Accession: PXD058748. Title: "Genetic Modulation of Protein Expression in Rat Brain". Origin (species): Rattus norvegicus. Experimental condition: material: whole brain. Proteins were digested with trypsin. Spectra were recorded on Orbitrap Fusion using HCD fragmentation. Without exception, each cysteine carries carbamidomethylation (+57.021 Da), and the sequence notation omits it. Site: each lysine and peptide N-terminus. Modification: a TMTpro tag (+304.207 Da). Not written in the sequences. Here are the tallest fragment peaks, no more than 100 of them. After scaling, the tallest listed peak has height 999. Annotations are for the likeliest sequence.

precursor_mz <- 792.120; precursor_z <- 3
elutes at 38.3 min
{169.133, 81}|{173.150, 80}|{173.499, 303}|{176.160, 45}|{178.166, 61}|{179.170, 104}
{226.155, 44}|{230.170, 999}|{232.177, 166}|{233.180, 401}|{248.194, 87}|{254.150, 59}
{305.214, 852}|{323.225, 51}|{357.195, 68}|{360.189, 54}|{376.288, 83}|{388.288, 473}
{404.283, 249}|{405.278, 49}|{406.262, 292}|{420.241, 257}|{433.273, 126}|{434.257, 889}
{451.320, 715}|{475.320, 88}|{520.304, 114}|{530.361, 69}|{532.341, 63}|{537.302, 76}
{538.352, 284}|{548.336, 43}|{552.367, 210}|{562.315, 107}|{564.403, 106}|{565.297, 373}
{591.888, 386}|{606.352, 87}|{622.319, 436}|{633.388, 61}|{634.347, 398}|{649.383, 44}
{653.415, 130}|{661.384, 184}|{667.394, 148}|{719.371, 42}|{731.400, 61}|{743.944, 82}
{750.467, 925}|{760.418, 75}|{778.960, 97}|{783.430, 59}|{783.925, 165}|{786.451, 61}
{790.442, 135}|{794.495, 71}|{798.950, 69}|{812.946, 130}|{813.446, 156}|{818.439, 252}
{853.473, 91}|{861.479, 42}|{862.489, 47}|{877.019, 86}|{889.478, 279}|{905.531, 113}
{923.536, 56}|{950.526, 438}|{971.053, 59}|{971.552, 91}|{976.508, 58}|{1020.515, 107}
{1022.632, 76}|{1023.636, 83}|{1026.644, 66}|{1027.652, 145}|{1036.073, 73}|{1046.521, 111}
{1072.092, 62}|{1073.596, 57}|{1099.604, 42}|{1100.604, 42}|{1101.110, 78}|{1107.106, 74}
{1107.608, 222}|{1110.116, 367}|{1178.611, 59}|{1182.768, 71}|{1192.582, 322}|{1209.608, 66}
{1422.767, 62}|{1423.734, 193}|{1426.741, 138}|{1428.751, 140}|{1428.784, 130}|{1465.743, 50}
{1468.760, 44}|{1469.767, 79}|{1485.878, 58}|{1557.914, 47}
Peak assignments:
451.320  y1
552.367  y2
653.415  y3
750.467  y4
1182.768  y5
591.888  y5^2+
1485.878  y8
778.960  y9^2+
877.019  y11^2+
905.531  y12^2+
971.053  y13^2+
434.257  b1
565.297  b2
622.319  b3
719.371  b4
818.439  b5
889.478  b6
976.508  b7
1192.582  b9
812.946  b10^2+
861.479  b11^2+
406.262  a1
537.302  a2
790.442  a5
786.451  p-NH3^3+
254.150  internal-GPV
649.383  internal-TDK
305.214  tag ion
813.446  b10^2+ 13C
971.552  y13^2+ 13C
Candidates, best first:
1) EMGPVASTDKPTTK (0.99)
Calculated mass: 2373.3395 Da
Bond coverage: 12 of 13
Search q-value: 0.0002
Source protein: protein-tyrosine-phosphatase (Ptprt, A0ABK0M3K7)
Location: 820-833
Organism: Rattus norvegicus
Residues whose order the peaks leave open: T8-D9